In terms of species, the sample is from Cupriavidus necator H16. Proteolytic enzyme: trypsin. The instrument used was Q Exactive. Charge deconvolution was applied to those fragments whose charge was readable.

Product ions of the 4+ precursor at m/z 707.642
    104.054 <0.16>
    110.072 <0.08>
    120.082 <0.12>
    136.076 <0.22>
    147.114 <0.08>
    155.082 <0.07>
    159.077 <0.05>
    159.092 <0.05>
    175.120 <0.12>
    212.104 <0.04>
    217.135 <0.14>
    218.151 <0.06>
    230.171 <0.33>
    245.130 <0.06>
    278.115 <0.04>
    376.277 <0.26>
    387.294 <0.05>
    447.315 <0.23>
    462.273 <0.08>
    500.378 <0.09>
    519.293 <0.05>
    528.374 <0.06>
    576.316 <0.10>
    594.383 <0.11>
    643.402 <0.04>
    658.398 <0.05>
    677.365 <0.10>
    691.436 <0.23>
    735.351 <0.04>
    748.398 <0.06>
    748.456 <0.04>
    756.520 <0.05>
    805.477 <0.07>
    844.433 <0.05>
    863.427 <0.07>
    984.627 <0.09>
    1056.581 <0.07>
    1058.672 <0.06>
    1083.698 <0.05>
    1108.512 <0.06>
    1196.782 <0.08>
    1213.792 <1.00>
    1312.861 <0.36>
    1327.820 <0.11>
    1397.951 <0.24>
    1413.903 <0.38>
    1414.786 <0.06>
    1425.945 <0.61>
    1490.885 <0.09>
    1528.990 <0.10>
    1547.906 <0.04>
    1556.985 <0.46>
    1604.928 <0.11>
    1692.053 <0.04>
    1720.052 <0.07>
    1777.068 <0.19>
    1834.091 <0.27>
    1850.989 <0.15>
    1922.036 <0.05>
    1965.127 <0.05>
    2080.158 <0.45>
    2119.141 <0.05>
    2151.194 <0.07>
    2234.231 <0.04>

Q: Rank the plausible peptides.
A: GK[TMT6plex]K[TMT6plex]PDVIMYGGMDATGGPFAK[TMT6plex]
P(correct): 0.99

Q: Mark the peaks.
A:
104.05,immonium M
120.08,immonium F
136.08,immonium Y
212.10,GGP internal
230.17,tag ion
278.12,YGG internal
376.28,y1
387.29,a2
447.32,y2
594.38,y3
691.44,y4
748.46,y5
805.48,y6
984.63,b5
1083.70,b6
1196.78,b7
1327.82,b8
1490.89,b9
1547.91,b10
1604.93,b11
1850.99,b13
1922.04,b14